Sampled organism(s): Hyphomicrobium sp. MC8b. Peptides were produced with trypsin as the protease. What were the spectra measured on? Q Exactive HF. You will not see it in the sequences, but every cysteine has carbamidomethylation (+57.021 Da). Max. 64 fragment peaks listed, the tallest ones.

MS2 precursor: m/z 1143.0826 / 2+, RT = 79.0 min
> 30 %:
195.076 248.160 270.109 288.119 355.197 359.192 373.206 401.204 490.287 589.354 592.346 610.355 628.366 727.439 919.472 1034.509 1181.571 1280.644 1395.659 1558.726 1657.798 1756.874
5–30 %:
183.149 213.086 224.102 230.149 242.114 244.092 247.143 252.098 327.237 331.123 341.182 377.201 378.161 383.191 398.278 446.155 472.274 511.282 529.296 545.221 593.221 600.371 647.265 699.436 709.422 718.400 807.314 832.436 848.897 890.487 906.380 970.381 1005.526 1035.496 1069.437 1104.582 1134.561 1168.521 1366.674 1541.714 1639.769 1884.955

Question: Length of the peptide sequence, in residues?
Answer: Residue count: 20.

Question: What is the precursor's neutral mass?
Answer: 2284.151 Da, found by subtracting 1.00728 from the m/z and multiplying the difference by 2.

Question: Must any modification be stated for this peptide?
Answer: None to report.

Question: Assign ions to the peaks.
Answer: 610.355 [b6-H2O], 490.287 [y4], 628.366 [b6], 1657.798 [y14], 288.119 [b3], 248.160 [y2], 1558.726 [y13], 1395.659 [y12], 373.206 [a4], 1181.571 [y10], 919.472 [y8], 589.354 [y5], 727.439 [b7], 359.192 [y3-H2O], 1280.644 [y11], 401.204 [b4], 270.109 [b3-H2O], 1756.874 [y15], 1034.509 [y9], 377.201 [y3], 1005.526 [b9], 1104.582 [b10], 383.191 [b4-H2O], 529.296 [b5], 709.422 [b7-H2O], 600.371 [a6], 890.487 [b8], 1366.674 [b12], 230.149 [y2-H2O], 398.278 [GIKV internal], 327.237 [KVV internal], 511.282 [b5-H2O], 213.086 [b2-H2O], 472.274 [y4-H2O], 832.436 [y7], 699.436 [a7], 1134.561 [parent-NH3++], 1639.769 [y14-H2O], 1541.714 [y13-NH3], 718.400 [y6], 244.092 [NE internal], 1884.955 [y16], 247.143 [VF internal], 331.123 [SNE internal], 848.897 [b15++]

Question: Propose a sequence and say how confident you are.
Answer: ETGIKVVYDVFDSNEVLETK
Confidence: high

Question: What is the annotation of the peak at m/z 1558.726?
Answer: The m/z 1558.726 peak is y13, meaning the last 13 residues (YDVFDSNEVLETK), charge 1+.

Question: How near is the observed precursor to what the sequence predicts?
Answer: The deviation from the calculated m/z of 1143.0810 is +1.4 ppm.